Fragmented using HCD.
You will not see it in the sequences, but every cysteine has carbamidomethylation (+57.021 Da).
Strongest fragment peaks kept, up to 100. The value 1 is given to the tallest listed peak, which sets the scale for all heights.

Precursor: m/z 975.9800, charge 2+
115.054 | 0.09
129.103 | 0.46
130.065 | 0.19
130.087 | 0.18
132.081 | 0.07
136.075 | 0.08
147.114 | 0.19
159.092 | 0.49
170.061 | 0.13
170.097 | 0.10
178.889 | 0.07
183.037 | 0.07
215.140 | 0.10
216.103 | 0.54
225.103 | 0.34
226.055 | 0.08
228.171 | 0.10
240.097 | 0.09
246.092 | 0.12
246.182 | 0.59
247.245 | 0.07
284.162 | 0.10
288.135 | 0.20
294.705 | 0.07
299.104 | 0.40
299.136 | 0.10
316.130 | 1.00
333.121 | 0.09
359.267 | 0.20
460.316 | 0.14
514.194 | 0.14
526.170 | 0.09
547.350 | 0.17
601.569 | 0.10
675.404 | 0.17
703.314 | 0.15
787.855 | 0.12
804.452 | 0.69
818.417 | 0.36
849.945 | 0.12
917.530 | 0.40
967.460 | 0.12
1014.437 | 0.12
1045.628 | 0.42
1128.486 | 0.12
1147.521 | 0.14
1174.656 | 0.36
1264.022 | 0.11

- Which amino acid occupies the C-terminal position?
  That is lysine (K).

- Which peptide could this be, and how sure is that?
    WEMNSEEKLEQSTIVK	very high, 99%

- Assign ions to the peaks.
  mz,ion
129.103,y1-H2O
130.087,y1-NH3
147.114,y1
159.092,Imm-W
215.140,int TI
228.171,y2-H2O
246.092,int MN
246.182,y2
288.135,a2
316.130,b2
359.267,y3
460.316,y4
547.350,y5
675.404,y6
787.855,b13-H2O^2
804.452,y7
818.417,y14^2
917.530,y8
967.460,parent-NH3^2
1045.628,y9
1147.521,b9
1174.656,y10

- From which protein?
  Peptidyl-prolyl cis-trans isomerase FKBP4 (FKBP4, Q02790), residues 259 to 274.

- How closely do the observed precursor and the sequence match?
  The expected m/z is 975.9775, making the error +2.6 ppm.